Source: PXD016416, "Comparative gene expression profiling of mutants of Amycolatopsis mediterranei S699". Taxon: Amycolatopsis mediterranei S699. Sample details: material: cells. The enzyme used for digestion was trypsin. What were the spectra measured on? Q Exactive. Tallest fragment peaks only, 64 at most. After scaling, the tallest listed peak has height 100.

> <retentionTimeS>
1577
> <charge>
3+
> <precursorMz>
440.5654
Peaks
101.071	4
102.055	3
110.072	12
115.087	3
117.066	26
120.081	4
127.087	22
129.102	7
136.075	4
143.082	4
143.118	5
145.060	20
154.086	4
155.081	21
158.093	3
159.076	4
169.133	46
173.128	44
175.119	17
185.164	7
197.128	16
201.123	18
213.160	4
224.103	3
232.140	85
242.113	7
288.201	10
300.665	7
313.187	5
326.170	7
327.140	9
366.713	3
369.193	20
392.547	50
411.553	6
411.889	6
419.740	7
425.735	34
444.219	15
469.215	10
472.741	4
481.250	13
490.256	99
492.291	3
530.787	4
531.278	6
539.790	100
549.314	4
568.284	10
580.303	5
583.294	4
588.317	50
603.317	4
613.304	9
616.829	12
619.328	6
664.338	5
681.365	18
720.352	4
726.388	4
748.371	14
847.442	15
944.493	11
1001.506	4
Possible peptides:
1. SGPVELHRPDGR (0.99)
Modified residues: none; Elemental formula: C55H90N20O18; Monoisotopic mass: 1318.6742 Da; Bond coverage: 10 of 11; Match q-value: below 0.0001; Source protein: Oxppcycle protein (RAM_14255, A0A9R0U838); Protein positions: 248-259; Observed mass: 1318.674 Da; Order taken from the database: P9-D10
Annotated peaks: {"102.055": "imm. E", "110.072": "imm. H", "117.066": "a2", "127.087": "int. GP-CO", "145.060": "b2", "155.081": "int. GP", "158.093": "y1-NH3", "169.133": "int. PV-CO", "175.119": "y1", "197.128": "int. PV", "224.103": "b3-H2O", "232.140": "y2", "242.113": "b3", "300.665": "y5(2+)", "326.170": "int. PVE", "369.193": "y6(2+)", "392.547": "y10(3+)", "411.553": "y11(3+)", "411.889": "y11(3+)+i", "425.735": "y7(2+)", "444.219": "y4", "481.250": "y8-H2O(2+)", "490.256": "y8(2+)", "530.787": "y9-H2O(2+)", "531.278": "y9-NH3(2+)", "539.790": "y9(2+)", "583.294": "y5-NH3", "588.317": "y10(2+)", "616.829": "y11(2+)", "720.352": "y6-NH3"}